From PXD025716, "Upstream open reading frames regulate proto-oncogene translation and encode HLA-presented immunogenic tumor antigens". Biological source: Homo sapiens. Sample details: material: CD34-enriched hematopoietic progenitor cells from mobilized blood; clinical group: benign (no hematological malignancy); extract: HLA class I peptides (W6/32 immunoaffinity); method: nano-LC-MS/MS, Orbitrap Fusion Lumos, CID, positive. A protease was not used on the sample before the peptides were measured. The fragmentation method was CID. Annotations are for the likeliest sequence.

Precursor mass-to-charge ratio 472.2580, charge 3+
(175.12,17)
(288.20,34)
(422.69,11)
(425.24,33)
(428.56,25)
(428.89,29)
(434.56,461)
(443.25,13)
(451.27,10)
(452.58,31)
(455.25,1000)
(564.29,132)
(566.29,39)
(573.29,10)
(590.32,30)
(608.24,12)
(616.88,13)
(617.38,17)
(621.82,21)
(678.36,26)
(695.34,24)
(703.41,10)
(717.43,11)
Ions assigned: 288.20 (y2 +RL), 566.29 (y4 +YD), 695.34 (y5 +E), 425.24 (b6++), 564.29 (b8++ +YD), 443.25 (b3-NH3), 590.32 (b4-NH3), 703.41 (b5-NH3)
Interpretation: RRFFLEYDRL
Confidence: 0.90
Modifications: none
Formula: C66H99N19O16
Calculated mass: 1413.7517 Da
Error: +0.3 ppm
Share of listed intensity explained: 16%
Species: Homo sapiens
Measured neutral mass: 1413.752 Da